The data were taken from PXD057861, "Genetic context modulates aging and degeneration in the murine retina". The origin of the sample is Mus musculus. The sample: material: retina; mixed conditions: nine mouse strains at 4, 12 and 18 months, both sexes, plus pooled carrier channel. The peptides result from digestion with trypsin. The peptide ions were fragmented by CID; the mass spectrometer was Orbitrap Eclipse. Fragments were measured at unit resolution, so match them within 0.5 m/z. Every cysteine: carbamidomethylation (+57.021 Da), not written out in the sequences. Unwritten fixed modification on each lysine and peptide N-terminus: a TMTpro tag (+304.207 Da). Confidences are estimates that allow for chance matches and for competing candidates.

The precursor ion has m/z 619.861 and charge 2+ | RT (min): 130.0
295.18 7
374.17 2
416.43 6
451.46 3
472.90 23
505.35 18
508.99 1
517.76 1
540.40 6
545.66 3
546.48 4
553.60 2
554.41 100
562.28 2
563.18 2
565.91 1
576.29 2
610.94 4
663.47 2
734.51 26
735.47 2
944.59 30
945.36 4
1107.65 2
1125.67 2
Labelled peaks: 295.18 [y2], 505.35 [y4], 576.29 [y5], 663.47 [b3], 734.51 [b4], 944.59 [b6], 1107.65 [b7], 610.94 [p-H2O²⁺], 735.47 [b4 iso1]
Possible sequences:
  LMNAPLYL, probability 0.99
Modifications: only the fixed ones
Chemical formula: C52[13C]7H96N10[15N]2O14S
Cleavages seen: 4 of 7
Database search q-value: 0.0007
From protein: Amino acid transporter heavy chain SLC3A2 (Slc3a2, P10852)
Organism: Mus musculus
Neutral mass: 1237.707 Da
Residues the ladder does not order: L1-N3, P5-L6